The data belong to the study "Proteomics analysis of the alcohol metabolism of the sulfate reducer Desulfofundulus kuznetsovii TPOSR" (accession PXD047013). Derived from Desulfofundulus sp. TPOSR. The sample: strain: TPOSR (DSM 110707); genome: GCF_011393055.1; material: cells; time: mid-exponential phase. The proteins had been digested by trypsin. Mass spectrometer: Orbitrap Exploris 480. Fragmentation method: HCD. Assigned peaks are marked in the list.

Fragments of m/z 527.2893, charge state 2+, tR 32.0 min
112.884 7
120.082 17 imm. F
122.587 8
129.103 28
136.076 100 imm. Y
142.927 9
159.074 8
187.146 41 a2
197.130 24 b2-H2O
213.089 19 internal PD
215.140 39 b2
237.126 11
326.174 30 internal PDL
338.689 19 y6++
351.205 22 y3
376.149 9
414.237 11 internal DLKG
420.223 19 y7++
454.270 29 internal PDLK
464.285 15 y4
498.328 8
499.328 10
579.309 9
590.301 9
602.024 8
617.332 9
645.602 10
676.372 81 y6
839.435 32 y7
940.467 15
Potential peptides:
1. ITYPDLKGF 0.99
Modifications: none; Mass error: +9.3 ppm; Share of listed intensity explained: 76%; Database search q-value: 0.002; Source protein: Glyoxylase, beta-lactamase superfamily II (SAMN02745219_03428, A0A1M6MG75)